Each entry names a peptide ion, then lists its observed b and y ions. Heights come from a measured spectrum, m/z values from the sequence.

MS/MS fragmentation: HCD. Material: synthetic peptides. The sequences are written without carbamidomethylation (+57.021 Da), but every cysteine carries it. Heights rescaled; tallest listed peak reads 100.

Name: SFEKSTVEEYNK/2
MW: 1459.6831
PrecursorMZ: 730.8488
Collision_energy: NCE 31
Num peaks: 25
147.11 27 y1+
235.11 68 b2+
261.16 53 y2+
364.15 22 b3+
424.22 37 y3+
454.72 1 b8++
492.25 10 b4+
519.24 2 b9++
549.28 36 y9++
553.26 28 y4+
579.28 17 b5+
613.80 25 y10++
680.33 8 b6+
682.30 31 y5+
687.33 14 y11++
779.39 11 b7+
781.37 19 y6+
882.42 34 y7+
908.44 10 b8+
969.45 100 y8+
1037.48 15 b9+
1097.55 34 y9+
1200.54 8 b10+
1226.59 21 y10+
1314.58 5 b11+

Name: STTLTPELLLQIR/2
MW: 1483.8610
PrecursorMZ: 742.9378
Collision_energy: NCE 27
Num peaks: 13
175.12 4 y1+
290.13 6 b3+
403.22 8 b4+
416.26 3 y3+
491.31 12 y8++
504.27 14 b5+
529.35 4 y4+
541.83 8 y9++
642.43 3 y5+
755.51 4 y6+
981.61 100 y8+
1082.66 22 y9+
1296.79 4 y11+

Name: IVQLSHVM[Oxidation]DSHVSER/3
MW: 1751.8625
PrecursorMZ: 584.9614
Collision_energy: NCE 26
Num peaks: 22
175.12 3 y1+
213.16 39 b2+
314.16 5 y5++
341.22 22 b3+
357.68 16 y6++
391.19 8 y3+
454.30 3 b4+
488.71 2 y8++
490.26 8 y4+
538.25 8 y9++
606.77 17 y10++
627.32 4 y5+
632.31 4 b11++
650.29 48 y11++
706.83 53 y12++
714.35 6 y6+
770.86 100 y13++
820.40 32 y14++
829.38 2 y7+
976.42 4 y8+
1039.52 6 b9+
1075.48 2 y9+

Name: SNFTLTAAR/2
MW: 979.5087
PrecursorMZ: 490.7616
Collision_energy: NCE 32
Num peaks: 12
175.12 15 y1+
202.08 89 b2+
246.16 5 y2+
317.19 15 y3+
349.15 12 b3+
390.22 1 y7++
418.24 64 y4+
450.20 4 b4+
531.32 91 y5+
632.37 100 y6+
779.44 77 y7+
893.48 1 y8+

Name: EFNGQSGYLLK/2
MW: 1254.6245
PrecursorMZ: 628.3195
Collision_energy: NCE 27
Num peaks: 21
147.11 43 y1+
260.20 36 y2+
277.12 23 b2+
373.28 26 y3+
391.16 5 b3+
404.73 1 y7++
433.24 1 y8++
448.18 3 b4+
490.26 8 y9++
536.34 9 y4+
563.80 5 y10++
576.24 2 b5+
593.37 41 y5+
663.27 1 b6+
680.40 100 y6+
808.46 20 y7+
865.48 69 y8+
979.52 77 y9+
996.44 1 b9+
1109.53 2 b10+
1126.59 2 y10+

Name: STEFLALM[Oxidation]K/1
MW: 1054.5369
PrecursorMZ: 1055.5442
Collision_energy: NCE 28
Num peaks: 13
189.09 3 b2+
294.15 57 y2+
318.13 18 b3+
407.23 82 y3+
465.20 38 b4+
478.27 81 y4+
578.28 42 b5+
591.35 31 y5+
649.32 100 b6+
738.42 26 y6+
762.40 50 b7+
867.46 10 y7+
909.44 10 b8+